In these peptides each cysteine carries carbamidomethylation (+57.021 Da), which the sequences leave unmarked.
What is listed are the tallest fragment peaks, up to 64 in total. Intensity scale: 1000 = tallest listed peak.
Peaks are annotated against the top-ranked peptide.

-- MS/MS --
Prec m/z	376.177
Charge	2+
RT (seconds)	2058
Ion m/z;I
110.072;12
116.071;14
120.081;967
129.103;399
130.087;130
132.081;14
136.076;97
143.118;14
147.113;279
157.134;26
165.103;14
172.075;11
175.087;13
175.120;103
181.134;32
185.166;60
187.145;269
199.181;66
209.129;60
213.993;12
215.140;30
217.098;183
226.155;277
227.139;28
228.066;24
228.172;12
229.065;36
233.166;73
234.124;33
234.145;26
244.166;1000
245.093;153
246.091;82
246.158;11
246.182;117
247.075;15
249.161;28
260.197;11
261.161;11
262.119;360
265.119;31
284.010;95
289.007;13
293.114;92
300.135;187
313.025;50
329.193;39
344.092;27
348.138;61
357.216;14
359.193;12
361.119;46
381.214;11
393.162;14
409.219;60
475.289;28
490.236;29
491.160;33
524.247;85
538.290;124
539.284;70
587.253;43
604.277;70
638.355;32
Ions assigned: y1 +K = 147.113, y2 +P = 244.166, y3 +D = 359.193, y4 +M = 490.236, y5 +N = 604.277, b2 +FN = 262.119, b3 +M = 393.162, y1-H2O = 129.103, y1-NH3 = 130.087, y2-H2O = 226.155, y2-NH3 = 227.139, y5-NH3 = 587.253, b2-NH3 = 245.093, b4-NH3 = 491.160, a2 = 234.124, internal-NM = 246.091, internal-MD = 247.075, internal-NMD = 361.119, imm F = 120.081
Possible sequences:
#1 FNMDPK (98%)
PTMs: none; Chemical formula: C33H50N8O10S; Calculated mass: 750.3371 Da; Explained intensity: 62%; Order taken from the database: none

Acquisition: This one is from Homo sapiens. The digestion used trypsin. Fragmentation type: HCD.